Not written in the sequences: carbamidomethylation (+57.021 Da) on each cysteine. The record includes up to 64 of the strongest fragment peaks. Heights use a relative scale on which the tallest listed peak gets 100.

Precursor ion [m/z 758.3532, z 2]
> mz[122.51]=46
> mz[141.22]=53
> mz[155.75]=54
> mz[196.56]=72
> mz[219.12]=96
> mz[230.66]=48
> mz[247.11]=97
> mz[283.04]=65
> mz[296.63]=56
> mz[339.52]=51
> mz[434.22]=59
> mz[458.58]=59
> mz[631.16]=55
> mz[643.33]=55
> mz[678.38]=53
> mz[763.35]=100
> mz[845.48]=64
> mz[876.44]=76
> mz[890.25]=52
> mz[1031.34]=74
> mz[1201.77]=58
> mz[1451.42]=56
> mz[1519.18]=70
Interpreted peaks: 434.22 is y4, 763.35 is y7 +NSQ, 876.44 is y8 +L, 247.11 is b2 +M(ox)V, 219.12 is a2
Rank 1: M(ox)VTEYLNSQESAK (confidence 90%)
Modified residues: oxidation on M1; Formula: C63H102N16O25S; Calculated mass: 1514.6923 Da; Precursor error: -0.3 ppm; Explained intensity: 29%; Bond coverage: 4 of 12; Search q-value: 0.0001; Protein match: Staphylococcal nuclease domain-containing protein (SND1, A0A671Z3A8); Residues whose order the peaks leave open: M1-V2, T3-Y5, N7-Q9, E10-K13

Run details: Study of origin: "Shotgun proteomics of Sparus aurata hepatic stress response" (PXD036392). Taxon: Sparus aurata. Recorded for this sample: material: liver; trial: net handling; time: 45 days. Enzyme used for proteolysis: trypsin. The instrument was Q Exactive.